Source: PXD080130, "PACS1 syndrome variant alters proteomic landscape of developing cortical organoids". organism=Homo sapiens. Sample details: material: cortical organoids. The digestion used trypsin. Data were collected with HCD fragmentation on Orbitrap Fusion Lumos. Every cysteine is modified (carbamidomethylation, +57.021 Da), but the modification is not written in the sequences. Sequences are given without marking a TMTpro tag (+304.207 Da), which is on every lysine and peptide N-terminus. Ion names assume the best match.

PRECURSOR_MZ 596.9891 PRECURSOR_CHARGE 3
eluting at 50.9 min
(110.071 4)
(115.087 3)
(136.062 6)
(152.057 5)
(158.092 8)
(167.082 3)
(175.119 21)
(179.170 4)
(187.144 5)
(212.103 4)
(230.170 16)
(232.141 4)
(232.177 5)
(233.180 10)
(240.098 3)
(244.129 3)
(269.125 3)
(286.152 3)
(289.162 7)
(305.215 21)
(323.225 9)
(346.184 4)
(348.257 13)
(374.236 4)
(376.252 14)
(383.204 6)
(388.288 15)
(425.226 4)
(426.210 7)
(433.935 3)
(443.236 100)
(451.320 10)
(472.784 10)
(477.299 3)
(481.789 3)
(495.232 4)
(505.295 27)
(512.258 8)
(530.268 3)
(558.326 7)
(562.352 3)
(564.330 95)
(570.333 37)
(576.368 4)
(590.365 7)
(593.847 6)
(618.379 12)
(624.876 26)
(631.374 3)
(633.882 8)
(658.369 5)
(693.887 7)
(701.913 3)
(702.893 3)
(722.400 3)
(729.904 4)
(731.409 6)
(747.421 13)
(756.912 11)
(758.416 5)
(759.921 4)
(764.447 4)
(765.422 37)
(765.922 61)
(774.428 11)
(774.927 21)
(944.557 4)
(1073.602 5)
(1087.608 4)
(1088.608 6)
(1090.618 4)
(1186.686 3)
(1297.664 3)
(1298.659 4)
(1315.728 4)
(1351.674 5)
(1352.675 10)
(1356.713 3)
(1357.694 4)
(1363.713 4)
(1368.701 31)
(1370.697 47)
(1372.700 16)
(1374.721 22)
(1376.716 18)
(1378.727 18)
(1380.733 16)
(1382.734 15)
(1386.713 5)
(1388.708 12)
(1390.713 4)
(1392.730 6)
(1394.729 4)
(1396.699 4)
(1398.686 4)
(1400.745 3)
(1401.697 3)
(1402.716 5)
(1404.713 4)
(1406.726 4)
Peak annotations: y1 = 175.119; y2 = 232.141; y3 = 289.162; y4 = 346.184; y5 = 443.236; b1 = 376.252; b2 = 505.295; b3 = 618.379; b4 = 747.421; b5(2+) = 590.365; y1-17 = 158.092; y5-17 = 426.210; y6-98 = 512.258; y7-98 = 944.557; y7-98(2+) = 472.784; y8-98 = 1073.602; y9-98 = 1186.686; y9-98(2+) = 593.847; y10-98 = 1315.728; y10-98(2+) = 658.369; b6-98(2+) = 624.876; b8-98(2+) = 701.913; a1 = 348.257; a2 = 477.299; p-98(3+) = 564.330; internal-PGG = 212.103; internal-PGGG = 269.125; cleaved tag = 305.215
Peptide call: AEIEKS[+79.9663]PGGGR
Est. probability: 99%
Mods: phosphorylation on S6
Elemental formula: C61[13C]14H128N17[15N]4O26P
Theoretical neutral mass: 1787.9428 Da
Mass error: +1.5 ppm
Explained intensity: 40%
Backbone bonds with an ion: 10 of 10
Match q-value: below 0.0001
Protein: Telomerase-binding protein EST1A (SMG6, Q86US8)
Residues the ladder does not order: none